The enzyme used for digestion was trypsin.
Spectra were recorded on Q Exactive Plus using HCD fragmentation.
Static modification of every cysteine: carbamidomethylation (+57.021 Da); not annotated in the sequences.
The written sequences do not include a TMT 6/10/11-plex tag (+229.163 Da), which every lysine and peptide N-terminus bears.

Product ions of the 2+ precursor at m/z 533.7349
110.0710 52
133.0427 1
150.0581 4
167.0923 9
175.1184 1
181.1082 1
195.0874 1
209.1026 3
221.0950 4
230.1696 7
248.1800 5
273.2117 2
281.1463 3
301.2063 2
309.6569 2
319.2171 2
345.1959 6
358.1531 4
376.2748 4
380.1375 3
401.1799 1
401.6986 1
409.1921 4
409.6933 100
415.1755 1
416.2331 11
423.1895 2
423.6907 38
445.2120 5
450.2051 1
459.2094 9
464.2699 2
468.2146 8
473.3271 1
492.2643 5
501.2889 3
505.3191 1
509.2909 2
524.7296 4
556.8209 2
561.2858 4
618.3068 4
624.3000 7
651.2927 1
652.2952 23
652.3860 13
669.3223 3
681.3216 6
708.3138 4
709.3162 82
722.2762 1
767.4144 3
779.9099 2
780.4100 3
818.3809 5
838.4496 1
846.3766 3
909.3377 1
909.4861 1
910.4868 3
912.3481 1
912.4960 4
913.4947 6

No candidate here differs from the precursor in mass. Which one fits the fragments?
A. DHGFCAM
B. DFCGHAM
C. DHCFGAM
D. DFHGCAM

B

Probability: 95%
Identified fragments:
110.0710 imm. H
133.0427 imm. C(cam)
150.0581 y1+
167.0923 int. GH-CO
181.1082 int. HA-CO
195.0874 int. GH
209.1026 int. HA
221.0950 y2+
230.1696 intact tag
345.1959 b1+
358.1531 y3+
415.1755 y4+
423.6907 b5++
450.2051 b6-H2O++
459.2094 b6++
464.2699 a2+
492.2643 b2+
524.7296 parent-H2O++
624.3000 a3+
652.2952 b3+
681.3216 a4+
709.3162 b4+
722.2762 y6+
818.3809 a5+
846.3766 b5+